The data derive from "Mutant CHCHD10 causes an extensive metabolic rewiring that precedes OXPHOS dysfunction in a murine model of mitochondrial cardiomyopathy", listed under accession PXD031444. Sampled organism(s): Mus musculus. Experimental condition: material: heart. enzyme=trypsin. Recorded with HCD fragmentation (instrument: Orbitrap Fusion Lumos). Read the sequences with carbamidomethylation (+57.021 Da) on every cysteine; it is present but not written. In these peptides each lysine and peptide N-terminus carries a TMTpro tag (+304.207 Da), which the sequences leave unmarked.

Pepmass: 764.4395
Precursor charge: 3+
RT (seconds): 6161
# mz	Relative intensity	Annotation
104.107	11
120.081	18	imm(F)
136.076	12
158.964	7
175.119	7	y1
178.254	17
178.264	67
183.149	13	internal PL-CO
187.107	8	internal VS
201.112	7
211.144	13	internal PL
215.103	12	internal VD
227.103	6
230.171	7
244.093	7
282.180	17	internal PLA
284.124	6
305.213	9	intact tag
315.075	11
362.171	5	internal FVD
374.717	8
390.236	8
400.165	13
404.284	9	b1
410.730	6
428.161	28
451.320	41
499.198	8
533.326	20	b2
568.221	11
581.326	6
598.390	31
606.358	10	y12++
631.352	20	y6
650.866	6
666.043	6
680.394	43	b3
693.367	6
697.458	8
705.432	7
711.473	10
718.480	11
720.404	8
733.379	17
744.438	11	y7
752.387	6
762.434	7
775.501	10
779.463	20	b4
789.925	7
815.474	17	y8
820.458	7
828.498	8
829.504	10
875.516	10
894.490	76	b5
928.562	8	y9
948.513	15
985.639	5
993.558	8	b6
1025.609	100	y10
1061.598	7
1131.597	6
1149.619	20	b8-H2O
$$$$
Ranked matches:
#1 VEFVDVSSVPLAIGLTGQR - firm
Calculated monoisotopic mass: 2290.2857 Da
Error: +4.8 ppm
Backbone bonds with an ion: 13 of 18
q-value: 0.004
Protein: RNA-binding protein 39 (Rbm39, Q8VH51)
Position in protein: 199-217
Organism: Mus musculus
Neutral mass: 2290.297 Da
Specificity: one end was not made by the enzyme
Order taken from the database: S8-V9, G14-Q18